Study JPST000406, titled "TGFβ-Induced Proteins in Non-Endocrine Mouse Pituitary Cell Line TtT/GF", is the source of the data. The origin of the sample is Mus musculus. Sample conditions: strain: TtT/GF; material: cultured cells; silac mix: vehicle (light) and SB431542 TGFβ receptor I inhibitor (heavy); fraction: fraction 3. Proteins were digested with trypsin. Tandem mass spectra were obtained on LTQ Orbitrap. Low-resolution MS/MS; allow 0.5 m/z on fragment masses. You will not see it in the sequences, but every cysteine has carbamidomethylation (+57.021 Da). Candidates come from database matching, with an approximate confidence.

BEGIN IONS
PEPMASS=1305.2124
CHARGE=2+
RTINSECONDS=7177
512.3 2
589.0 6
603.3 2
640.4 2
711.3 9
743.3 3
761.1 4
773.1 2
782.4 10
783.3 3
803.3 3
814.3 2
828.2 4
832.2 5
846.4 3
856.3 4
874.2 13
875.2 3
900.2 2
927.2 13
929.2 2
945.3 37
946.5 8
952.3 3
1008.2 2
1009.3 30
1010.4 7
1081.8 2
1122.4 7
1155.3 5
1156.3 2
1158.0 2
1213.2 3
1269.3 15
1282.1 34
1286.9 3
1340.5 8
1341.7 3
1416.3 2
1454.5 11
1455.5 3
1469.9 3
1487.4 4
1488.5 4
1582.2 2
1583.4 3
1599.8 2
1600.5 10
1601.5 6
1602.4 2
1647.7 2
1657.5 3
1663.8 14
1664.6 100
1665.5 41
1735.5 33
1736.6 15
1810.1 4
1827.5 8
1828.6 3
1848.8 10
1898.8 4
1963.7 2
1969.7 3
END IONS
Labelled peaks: 711.3 [y6+]; 782.4 [y7+ +A]; 952.3 [y9+ +GL]; 1009.3 [y10+ +G]; 1122.4 [y11+ +I]; 1454.5 [y14+ +NAF]; 1664.6 [y16+ +PI]; 1735.5 [y17+ +A]; 1848.8 [y18+ +L]; 1963.7 [y19+ +D]; 1081.8 [y22++ +AAG]; 589.0 [b6+]; 761.1 [b8+ +GD]; 874.2 [b9+ +L]; 945.3 [b10+ +A]; 1155.3 [b12+ +PI]; 1487.4 [b15+ +NAF]; 1600.5 [b16+ +I]; 1657.5 [b17+ +G]; 1898.8 [b20+ +GLA]; 1969.7 [b21+ +A]; 1647.7 [y16-NH3+]; 856.3 [b9-H2O+]; 927.2 [b10-H2O+]; 1269.3 [b13+ or y12+]; 1340.5 [y13+ or b14+]; 783.3 [y7+ isotope]; 875.2 [b9+ isotope]; 1010.4 [y10+ isotope]; 1156.3 [b12+ isotope]; 1455.5 [y14+ isotope]; 1488.5 [b15+ isotope]; 1601.5 [b16+ isotope]; 1665.5 [y16+ isotope]; 1736.6 [y17+ isotope]
Putative IDs:
  LAYVAAGDLAPINAFIGGLAAQEVMK(+6.02): 99%
PTMs: a heavy SILAC label on K26; Elemental formula: C113[13C]6H191N29O34S; Source protein: Ubiquitin-like modifier-activating enzyme 1 (Uba1, Q02053); Observed mass: 2608.410 Da